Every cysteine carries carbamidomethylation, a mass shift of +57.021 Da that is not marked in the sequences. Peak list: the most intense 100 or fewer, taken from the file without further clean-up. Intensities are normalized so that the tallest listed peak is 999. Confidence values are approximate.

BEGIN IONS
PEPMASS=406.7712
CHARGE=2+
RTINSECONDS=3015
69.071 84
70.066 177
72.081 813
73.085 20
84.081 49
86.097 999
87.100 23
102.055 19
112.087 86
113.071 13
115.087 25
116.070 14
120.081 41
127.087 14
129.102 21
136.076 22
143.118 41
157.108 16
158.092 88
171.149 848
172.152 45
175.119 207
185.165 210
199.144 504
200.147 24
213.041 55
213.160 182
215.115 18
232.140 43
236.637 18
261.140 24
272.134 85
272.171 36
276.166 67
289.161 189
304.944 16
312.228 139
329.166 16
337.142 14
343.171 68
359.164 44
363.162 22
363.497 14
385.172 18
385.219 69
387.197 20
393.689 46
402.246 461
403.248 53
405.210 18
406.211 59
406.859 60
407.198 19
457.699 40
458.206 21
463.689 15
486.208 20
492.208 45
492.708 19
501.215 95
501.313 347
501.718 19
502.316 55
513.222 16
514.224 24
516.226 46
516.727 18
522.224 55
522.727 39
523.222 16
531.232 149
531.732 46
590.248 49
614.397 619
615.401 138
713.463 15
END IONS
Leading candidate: VVLVLGGR
Estimated confidence: 0.99
Other contenders: nothing close
PTMs: none
Precursor error: -0.2 ppm
Share of listed intensity explained: 77%
Bond coverage: 7 of 7
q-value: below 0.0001
From protein: 60S ribosomal protein L27 (DPMN_064641, A0A9D4CDY1)
Protein's organism: Dreissena polymorpha
Observed mass: 811.528 Da
Ion assignments: y1 175.119, y2 232.140, y3 289.161, y4 402.246, y5 501.313, y6 614.397, y7 713.463, b2 199.144, b3 312.228, y1-H2O 157.108, y1-NH3 158.092, y2-NH3 215.115, y3-NH3 272.134, y4-NH3 385.219, a2 171.149, internal VL-CO 185.165, internal VL 213.160, imm. V 72.081, imm. L/I 86.097, imm. R-NH3 112.087, imm. V M+1 73.085, imm. L/I M+1 87.100, a2 M+1 172.152, b2 M+1 200.147, y4 M+1 403.248, y5 M+1 502.316, y6 M+1 615.401

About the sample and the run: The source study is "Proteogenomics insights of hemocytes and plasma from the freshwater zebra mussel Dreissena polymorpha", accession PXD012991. Organism(s): Dreissena polymorpha. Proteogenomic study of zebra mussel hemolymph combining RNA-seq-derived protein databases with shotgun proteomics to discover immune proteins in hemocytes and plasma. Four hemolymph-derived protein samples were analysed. Proteins run briefly into SDS-PAGE, excised as a single band, trypsin digested; peptides analysed by LC-MS/MS on a Q Exactive HF. For digestion, trypsin was used.